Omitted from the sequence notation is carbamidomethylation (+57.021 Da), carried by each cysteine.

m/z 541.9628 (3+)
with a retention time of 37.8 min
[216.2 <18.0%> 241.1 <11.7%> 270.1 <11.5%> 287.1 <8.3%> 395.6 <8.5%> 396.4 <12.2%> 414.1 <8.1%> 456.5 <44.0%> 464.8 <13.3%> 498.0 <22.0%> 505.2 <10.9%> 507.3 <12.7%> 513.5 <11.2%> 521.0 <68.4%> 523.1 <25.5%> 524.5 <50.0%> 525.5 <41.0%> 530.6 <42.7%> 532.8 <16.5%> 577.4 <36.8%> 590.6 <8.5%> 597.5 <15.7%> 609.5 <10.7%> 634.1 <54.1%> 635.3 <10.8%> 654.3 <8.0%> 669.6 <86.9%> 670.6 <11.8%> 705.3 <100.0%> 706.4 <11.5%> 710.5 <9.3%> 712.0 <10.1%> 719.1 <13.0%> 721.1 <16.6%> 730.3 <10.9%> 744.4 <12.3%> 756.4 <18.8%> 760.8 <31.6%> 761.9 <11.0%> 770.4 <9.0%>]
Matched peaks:
597.5 → y5
710.5 → y6 +L
456.5 → y8++ +NS
521.0 → y9++ +E
577.4 → y10++ +I
634.1 → y11++ +L
669.6 → y12++ +A
705.3 → y13++ +A
216.2 → b2 +NT
287.1 → b3 +A
414.1 → b8++
270.1 → b3-NH3
609.5 → b12-H2O++
Top candidate: NTAALIENSLHAIEK
Match confidence: 0.99
Mods: none
Chemical formula: C70H118N20O24
Error: +2.3 ppm
Bond coverage: 9 of 14
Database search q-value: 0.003
Species: Anaerotignum neopropionicum
Precursor neutral mass: 1622.867 Da

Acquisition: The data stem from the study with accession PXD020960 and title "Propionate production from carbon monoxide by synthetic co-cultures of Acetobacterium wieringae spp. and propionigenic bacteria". Species listed for the study: Acetobacterium wieringae and Anaerotignum neopropionicum DSM 3847. Peptides were produced with trypsin as the protease. Instrument used: LTQ Orbitrap. Fragmentation used: CID. MS2 resolution: low (0.5 m/z tolerance).